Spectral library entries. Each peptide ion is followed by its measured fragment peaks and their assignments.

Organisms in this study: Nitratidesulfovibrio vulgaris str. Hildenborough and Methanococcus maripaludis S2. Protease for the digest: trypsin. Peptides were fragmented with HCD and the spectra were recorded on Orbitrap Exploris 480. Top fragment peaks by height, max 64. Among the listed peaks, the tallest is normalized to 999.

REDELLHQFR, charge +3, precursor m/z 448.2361
- 661.318 999
- 207.114 785
- 587.307 316 [y4+]
- 643.307 277 [b5+]
- 110.072 243 [H immonium]
- 530.222 242 [b4+]
- 450.247 231 [y3+]
- 546.290 221
- 294.157 205 [y4++]
- 756.393 187 [b6+]
- 120.081 148 [F immonium]
- 754.365 146
- 260.198 139
- 495.750 137
- 550.775 119
- 853.435 114
- 175.120 113 [y1+]
- 990.489 108
- 417.247 105
- 235.109 103
- 728.396 99 [a6+]
- 551.267 98
- 199.181 98
- 401.178 90 [b3+]
- 249.099 85
- 700.392 81 [y5+]
- 147.113 77
- 616.322 77
- 129.103 70
- 442.559 68 [prec-NH3+++]
- 379.211 58 [internal LHQ]
- 615.311 57 [a5+]
- 322.188 55 [y2+]
- 808.383 53
- 972.453 51
- 841.350 41
- 731.301 40
- 350.135 38
- 266.126 38
- 245.079 36
- 350.698 32 [y5++]
- 130.086 32
- 667.332 31
- 502.225 31 [a4+]
- 162.091 31
- 136.075 31
- 842.339 30
- 263.103 29
- 304.162 28
- 528.277 28
- 478.277 27
- 348.167 25
- 570.277 25 [y4-NH3+]
- 504.270 25
- 433.220 24 [y3-NH3+]
- 542.260 23
- 248.115 22
- 343.210 21
- 513.194 21 [b4-NH3+]
- 432.238 20 [y3-H2O+]
- 495.173 20
- 237.135 20
- 158.093 20 [y1-NH3+]
- 242.149 20
Estimated confidence: confident